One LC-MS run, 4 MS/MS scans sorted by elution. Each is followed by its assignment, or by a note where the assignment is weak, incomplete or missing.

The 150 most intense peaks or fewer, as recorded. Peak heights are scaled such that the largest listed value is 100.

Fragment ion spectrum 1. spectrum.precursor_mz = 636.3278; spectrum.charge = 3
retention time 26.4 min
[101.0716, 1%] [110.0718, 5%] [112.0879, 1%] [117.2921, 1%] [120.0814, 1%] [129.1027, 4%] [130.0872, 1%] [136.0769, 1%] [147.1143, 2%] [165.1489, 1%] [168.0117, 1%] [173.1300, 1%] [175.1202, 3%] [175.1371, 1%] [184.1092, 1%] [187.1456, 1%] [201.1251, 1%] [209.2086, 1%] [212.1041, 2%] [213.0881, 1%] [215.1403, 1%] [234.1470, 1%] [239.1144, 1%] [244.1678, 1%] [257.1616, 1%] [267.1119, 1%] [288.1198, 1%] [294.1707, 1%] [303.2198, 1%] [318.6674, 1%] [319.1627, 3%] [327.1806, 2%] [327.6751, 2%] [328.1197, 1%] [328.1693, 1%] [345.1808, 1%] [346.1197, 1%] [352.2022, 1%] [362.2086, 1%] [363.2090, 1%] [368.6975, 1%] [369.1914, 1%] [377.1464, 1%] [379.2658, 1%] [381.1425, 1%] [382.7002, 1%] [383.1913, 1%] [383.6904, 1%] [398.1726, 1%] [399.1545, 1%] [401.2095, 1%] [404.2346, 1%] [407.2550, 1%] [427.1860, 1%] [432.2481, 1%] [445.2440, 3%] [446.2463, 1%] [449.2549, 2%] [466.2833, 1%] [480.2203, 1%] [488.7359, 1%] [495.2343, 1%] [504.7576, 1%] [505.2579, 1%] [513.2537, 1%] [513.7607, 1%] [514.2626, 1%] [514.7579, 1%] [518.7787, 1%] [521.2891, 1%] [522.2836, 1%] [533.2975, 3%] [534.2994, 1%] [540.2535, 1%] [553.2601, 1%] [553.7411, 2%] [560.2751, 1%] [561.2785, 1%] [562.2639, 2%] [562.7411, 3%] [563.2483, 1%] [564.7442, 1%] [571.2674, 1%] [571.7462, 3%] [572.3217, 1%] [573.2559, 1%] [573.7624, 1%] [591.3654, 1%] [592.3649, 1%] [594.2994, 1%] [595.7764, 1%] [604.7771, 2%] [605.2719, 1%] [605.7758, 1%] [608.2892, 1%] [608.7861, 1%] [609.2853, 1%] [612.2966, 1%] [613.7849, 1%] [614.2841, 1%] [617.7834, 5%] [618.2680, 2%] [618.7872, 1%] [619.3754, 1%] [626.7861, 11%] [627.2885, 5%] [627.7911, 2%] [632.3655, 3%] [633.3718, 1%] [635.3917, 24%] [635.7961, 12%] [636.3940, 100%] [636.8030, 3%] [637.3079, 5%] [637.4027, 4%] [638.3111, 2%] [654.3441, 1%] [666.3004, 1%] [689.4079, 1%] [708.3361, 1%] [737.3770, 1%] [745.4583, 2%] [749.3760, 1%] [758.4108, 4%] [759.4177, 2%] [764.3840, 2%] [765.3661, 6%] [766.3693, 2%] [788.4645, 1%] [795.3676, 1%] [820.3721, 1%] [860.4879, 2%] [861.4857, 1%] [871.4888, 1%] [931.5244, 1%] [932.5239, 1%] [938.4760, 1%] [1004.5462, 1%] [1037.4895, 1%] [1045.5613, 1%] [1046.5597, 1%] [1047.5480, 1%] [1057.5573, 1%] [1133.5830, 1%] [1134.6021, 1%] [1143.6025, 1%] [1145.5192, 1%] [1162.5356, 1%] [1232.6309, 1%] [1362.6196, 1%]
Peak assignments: 147.1143: y1+ +K; 319.1627: y3+ +GD; 432.2481: y4+ +I; 533.2975: y5+ +T; 632.3655: y6+ +V; 745.4583: y7+ +I; 860.4879: y8+ +D; 931.5244: y9+ +A; 1046.5597: y10+ +N[Deamidated]; 1143.6025: y11+ +P; 294.1707: b2+ +RH; 407.2550: b3+ +L; 521.2891: b4+ +N; 318.6674: b5++ +D; 764.3840: b6+ +Q; 382.7002: b6++; 488.7359: b8++ +PN[Deamidated]; 1162.5356: b10+ +AD; 129.1027: y1-H2O+; 130.0872: y1-NH3+; 480.2203: b8-NH3++; 1145.5192: b10-NH3+; 573.2559: b10-NH3++; 379.2658: a3+; 399.1545: internal PN[Deamidated]AD; 101.0716: imm. Q; 110.0718: imm. H; 112.0879: imm. R-NH3; 534.2994: y5+ isotope; 573.7624: b10-NH3++ isotope; 633.3718: y6+ isotope; 861.4857: y8+ isotope; 932.5239: y9+ isotope
Putative IDs:
1. RHLNDQPN[Deamidated]ADIVTIGDK (55%)
2. RHLN[Deamidated]DQPNADIVTIGDK (35%)
3. RHLNDQ[Deamidated]PNADIVTIGDK (5%)
The fragments leave the site open.
Precursor neutral mass: 1905.962 Da

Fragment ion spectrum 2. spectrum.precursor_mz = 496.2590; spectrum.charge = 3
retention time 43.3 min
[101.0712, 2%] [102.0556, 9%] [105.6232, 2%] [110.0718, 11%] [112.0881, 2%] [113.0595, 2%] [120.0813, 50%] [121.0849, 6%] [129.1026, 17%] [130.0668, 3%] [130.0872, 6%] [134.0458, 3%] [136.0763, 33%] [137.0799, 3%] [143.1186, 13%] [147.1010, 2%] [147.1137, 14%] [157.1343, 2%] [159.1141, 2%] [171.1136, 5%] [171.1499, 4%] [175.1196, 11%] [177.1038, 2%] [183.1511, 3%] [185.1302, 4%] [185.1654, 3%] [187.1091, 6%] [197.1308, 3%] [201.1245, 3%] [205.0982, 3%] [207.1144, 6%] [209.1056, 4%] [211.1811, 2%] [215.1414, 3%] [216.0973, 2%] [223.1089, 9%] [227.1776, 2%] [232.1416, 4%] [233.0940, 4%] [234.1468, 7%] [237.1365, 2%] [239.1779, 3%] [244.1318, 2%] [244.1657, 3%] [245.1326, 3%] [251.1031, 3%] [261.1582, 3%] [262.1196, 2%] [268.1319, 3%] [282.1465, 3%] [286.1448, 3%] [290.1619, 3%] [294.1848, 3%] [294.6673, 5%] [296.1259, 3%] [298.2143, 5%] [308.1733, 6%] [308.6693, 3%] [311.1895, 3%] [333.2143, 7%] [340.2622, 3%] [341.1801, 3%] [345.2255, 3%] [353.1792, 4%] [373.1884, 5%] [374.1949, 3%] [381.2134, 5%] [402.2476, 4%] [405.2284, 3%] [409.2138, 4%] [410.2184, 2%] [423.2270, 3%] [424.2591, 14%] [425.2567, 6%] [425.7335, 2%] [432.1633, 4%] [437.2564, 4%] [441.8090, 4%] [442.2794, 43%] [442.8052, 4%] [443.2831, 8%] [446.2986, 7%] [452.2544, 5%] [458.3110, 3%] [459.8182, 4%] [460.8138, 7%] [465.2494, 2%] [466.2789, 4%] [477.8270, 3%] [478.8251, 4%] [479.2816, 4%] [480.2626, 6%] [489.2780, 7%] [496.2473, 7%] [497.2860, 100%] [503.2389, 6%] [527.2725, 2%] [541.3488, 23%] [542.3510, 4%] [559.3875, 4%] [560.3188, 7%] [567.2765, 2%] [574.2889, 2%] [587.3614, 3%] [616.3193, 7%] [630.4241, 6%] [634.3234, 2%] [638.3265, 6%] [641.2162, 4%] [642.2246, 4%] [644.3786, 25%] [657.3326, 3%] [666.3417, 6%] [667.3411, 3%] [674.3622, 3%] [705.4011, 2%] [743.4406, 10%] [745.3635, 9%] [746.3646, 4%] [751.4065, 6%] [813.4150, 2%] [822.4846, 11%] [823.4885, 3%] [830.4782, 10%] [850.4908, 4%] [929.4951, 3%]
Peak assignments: 175.1196: y1+ +R; 232.1416: y2+ +G; 345.2255: y3+ +L; 402.2476: y4+ +G; 489.2780: y5+ +S; 560.3188: y6+ +A; 674.3622: y7+ +N; 209.1056: b2+ +HA; 308.1733: b3+ +V; 405.2284: b4+ +P; 666.3417: b7+ +FGG; 813.4150: b8+ +F; 657.3326: y7-NH3+; 290.1619: b3-H2O+; 110.0718: imm. H; 112.0881: imm. R-NH3; 120.0813: imm. F; 121.0849: imm. F isotope; 667.3411: b7+ isotope
Putative IDs:
1. HAVPFGGFNASGLGR (99%)
Mods: none; Backbone bonds with an ion: 11 of 14; Precursor neutral mass: 1485.755 Da

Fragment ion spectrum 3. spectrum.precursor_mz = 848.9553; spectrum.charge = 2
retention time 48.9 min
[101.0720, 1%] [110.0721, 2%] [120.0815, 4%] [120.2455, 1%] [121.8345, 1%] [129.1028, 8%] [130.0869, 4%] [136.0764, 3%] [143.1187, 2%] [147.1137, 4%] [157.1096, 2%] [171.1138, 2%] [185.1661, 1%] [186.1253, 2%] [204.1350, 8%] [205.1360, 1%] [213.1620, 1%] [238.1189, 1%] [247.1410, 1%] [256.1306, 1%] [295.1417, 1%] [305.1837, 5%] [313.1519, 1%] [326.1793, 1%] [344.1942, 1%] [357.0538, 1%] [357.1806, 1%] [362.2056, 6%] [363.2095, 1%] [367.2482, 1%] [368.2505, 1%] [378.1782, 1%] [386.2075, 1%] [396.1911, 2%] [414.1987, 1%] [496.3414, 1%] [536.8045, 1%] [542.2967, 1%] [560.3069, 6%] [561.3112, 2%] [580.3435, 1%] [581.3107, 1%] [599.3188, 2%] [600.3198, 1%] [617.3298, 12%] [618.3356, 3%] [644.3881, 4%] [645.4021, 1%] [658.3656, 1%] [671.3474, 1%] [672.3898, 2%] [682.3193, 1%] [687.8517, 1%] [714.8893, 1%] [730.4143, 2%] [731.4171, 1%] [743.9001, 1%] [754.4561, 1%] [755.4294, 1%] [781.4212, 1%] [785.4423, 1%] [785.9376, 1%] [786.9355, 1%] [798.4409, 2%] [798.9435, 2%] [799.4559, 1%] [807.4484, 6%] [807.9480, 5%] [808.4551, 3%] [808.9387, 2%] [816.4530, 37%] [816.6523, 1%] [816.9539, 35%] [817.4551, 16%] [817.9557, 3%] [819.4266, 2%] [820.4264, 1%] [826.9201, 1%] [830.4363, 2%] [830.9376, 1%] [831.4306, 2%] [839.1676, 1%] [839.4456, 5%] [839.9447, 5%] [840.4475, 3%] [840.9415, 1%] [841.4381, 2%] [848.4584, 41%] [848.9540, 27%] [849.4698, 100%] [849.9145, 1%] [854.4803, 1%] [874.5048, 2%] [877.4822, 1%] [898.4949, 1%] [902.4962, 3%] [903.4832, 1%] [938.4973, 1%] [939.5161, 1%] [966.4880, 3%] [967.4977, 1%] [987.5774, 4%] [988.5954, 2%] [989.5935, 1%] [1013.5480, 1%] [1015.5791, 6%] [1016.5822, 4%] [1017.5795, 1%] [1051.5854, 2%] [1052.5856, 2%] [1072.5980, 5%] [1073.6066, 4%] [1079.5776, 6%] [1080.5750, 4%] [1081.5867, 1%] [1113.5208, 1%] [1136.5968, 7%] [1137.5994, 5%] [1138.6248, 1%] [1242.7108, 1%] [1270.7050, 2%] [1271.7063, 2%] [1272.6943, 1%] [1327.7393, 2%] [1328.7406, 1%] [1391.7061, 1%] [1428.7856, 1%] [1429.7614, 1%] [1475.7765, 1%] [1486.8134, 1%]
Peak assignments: 147.1137: y1+ +K; 204.1350: y2+ +G; 305.1837: y3+ +T; 362.2056: y4+ +G; 560.3069: y6+ +PT; 617.3298: y7+ +G; 730.4143: y8+ +L; 877.4822: y9+ +F; 367.2482: b3+ +RPI; 672.3898: b6+ +ASF; 819.4266: b7+ +M[Oxidation]; 966.4880: b8+ +F; 1079.5776: b9+ +L; 1136.5968: b10+ +G; 129.1028: y1-H2O+; 130.0869: y1-NH3+; 186.1253: y2-H2O+; 344.1942: y4-H2O+; 542.2967: y6-H2O+; 599.3188: y7-H2O+; 755.4294: b7-CH4SO+; 902.4962: b8-CH4SO+; 1015.5791: b9-CH4SO+; 1072.5980: b10-CH4SO+; 1270.7050: b12-CH4SO+; 687.8517: b13-NH3++; 644.3881: a6+; 938.4973: a8+; 1051.5854: a9+; 816.4530: precursor-CH4SO++; 839.4456: precursor-H2O++; 848.4584: precursor++; 238.1189: internal GPT-H2O; 256.1306: internal GPT; 313.1519: internal GPTG; 357.1806: internal PTGT; 414.1987: internal PTGTG; 120.0815: imm. F; 205.1360: y2+ isotope; 363.2095: y4+ isotope; 561.3112: y6+ isotope; 600.3198: y7-H2O+ isotope; 618.3356: y7+ isotope; 731.4171: y8+ isotope; 816.9539: precursor-CH4SO++ isotope; 817.4551: precursor-CH4SO++ 2nd isotope; 817.9557: precursor-CH4SO++ 3rd isotope; 820.4264: b7+ isotope; 839.9447: precursor-H2O++ isotope; 840.4475: precursor-H2O++ 2nd isotope; 840.9415: precursor-H2O++ 3rd isotope; 848.9540: precursor++ isotope; 967.4977: b8+ isotope; 1016.5822: b9-CH4SO+ isotope; 1017.5795: b9-CH4SO+ 2nd isotope; 1052.5856: a9+ isotope; 1073.6066: b10-CH4SO+ isotope; 1080.5750: b9+ isotope; 1081.5867: b9+ 2nd isotope; 1137.5994: b10+ isotope; 1271.7063: b12-CH4SO+ isotope
Putative IDs:
1. RPIASFM[Oxidation]FLGPTGTGK picked at isotope +1 (99%)
Mods: oxidation on M7; Backbone bonds with an ion: 10 of 15; Precursor neutral mass: 1695.896 Da (M+1 peak)

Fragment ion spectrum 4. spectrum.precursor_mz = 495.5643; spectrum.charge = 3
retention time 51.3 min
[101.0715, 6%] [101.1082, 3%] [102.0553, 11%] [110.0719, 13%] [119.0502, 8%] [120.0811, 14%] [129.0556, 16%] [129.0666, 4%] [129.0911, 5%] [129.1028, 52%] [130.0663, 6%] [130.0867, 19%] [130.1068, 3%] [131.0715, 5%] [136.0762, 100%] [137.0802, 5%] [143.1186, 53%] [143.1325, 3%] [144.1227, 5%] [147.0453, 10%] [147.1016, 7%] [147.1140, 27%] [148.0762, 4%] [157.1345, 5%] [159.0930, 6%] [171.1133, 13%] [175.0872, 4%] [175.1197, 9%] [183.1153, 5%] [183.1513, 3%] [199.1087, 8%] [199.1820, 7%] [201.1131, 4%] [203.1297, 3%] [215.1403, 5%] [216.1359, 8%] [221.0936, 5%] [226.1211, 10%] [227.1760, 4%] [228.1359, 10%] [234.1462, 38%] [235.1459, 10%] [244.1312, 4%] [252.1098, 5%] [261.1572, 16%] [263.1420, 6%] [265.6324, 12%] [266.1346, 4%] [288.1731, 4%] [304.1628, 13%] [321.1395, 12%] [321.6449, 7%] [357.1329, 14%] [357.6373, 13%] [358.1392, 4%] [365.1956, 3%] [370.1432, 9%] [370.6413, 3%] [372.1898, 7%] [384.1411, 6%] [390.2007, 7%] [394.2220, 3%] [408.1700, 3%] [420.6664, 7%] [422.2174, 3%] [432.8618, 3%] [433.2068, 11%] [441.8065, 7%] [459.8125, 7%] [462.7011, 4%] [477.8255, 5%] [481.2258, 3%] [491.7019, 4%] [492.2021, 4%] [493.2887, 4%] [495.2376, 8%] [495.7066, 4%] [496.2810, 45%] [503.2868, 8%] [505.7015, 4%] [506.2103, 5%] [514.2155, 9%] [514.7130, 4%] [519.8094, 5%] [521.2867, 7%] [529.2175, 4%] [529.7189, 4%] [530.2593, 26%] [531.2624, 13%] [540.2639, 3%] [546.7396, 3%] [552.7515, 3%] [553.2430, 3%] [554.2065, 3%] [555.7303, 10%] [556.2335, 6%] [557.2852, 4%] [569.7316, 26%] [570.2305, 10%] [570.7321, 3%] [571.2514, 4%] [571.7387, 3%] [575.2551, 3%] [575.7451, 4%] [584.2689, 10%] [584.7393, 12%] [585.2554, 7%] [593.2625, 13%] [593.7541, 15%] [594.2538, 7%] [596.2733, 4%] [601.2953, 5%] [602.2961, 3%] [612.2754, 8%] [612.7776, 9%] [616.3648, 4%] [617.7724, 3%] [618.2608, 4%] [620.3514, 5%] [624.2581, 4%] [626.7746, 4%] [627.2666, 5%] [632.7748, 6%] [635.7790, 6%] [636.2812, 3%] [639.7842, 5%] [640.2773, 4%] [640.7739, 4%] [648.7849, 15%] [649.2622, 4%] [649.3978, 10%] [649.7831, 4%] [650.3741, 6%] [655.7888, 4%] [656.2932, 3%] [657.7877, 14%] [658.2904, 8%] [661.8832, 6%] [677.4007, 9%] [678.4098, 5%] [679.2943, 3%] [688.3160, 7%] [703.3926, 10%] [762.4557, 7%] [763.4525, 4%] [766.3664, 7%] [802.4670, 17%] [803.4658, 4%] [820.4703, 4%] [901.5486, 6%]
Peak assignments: 147.1140: y1+ +K; 234.1462: y2+ +S; 593.2625: y11++; 657.7877: y12++ +E; 171.1133: b2+ +GL; 129.1028: y1-H2O+; 130.0867: y1-NH3+; 216.1359: y2-H2O+; 462.7011: y9-H2O++; 584.2689: y11-H2O++; 648.7849: y12-H2O++; 143.1186: a2+; 226.1211: internal TAA-H2O; 244.1312: internal TAA; 372.1898: internal TAAQ; 101.0715: imm. Q; 101.1082: imm. K; 102.0553: imm. E; 159.0930: imm. W; 130.1068: y1-H2O+ isotope; 144.1227: a2+ isotope; 658.2904: y12++ isotope
Putative IDs:
1. GLEGWGETAAQLSK with a calcium ion in place of two protons (+37.947 Da); the site is not settled (40%)
Precursor neutral mass: 1483.671 Da

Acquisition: The material is from Saccharomyces cerevisiae. Conditions of this sample: material: mitochondria; genotype: fmp40 deletion; method: Orbitrap Exploris 480, DDA positive mode. Peptides were produced with trypsin as the protease. The spectra were recorded with HCD fragmentation.